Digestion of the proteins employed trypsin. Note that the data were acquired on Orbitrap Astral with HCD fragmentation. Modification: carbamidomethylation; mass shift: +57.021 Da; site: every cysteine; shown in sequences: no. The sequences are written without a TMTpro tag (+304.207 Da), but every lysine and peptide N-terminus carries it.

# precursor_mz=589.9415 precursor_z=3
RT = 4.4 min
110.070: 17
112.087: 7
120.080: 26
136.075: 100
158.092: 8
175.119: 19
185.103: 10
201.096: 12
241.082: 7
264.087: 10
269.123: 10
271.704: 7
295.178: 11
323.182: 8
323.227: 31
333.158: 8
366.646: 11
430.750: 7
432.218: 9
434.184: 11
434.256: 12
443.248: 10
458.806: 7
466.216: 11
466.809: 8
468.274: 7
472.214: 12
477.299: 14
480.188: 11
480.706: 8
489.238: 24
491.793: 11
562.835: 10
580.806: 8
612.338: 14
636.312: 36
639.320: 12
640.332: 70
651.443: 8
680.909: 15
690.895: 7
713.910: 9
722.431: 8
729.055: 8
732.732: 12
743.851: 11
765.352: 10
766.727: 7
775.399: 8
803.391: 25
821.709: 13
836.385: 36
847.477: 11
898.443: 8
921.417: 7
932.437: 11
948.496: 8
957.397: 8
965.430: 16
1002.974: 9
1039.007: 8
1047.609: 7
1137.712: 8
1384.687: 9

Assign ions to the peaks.
175.12: y1+, 432.22: y3+, 489.24: y4+, 636.31: y5+, 765.35: y6+, 836.39: y7+, 965.43: y8+, 640.33: b3+, 803.39: b4+, 932.44: b5+, 158.09: y1-NH3+, 472.21: y4-NH3+, 612.34: a3+, 112.09: imm R-NH3, 120.08: imm F, 136.08: imm Y

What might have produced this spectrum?
DGYYEAEFGQER - near certain, 99%

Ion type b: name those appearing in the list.
b3, b4 and b5.

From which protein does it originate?
Proto-oncogene c-Rel (REL, Q04864), residues 86 to 97.

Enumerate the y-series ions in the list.
y1, y3, y4, y5, y6, y7 and y8.

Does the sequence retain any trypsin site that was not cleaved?
No site was missed.